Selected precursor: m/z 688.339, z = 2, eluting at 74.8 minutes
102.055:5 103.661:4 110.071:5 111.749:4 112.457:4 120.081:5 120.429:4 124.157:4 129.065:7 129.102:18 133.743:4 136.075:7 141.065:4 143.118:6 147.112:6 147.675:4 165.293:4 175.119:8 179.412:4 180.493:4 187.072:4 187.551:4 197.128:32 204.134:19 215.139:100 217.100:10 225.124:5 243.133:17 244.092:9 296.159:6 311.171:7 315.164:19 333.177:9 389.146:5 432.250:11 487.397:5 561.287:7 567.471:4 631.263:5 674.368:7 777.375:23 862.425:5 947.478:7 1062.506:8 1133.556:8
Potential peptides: {"EIADGLCLEVEGK": 0.99}
Chemical formula: C58H98N14O22S
Theoretical neutral mass: 1374.6701 Da
Intensity explained: 68%
Cleavages seen: 10 of 12
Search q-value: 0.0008
Protein match: Translationally-controlled tumor protein (TPT1, A0ABI7ZQR2)
Organism: Felis catus
Neutral mass: 1374.663 Da
Order taken from the database: E1-I2, G5-L6
What each peak is:
215.139: a2
777.375: y7
204.134: y2
315.164: y3-H2O
129.102: y1-H2O
243.133: b2
432.250: y4
217.100: int(LC)
333.177: y3
244.092: int(ADG)
1133.556: y11
1062.506: y10
561.287: y5
674.368: y6
947.478: y9
296.159: b3-H2O
147.112: y1
225.124: b2-H2O
102.055: a1
389.146: int(DGLC)
187.072: int(AD)

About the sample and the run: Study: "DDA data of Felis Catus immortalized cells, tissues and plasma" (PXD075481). The biological material was derived from Felis catus. Recorded for this sample: material: brain tissue; health: healthy. Digestion protease: trypsin. Precursors were fragmented using HCD; instrument: Q Exactive HF.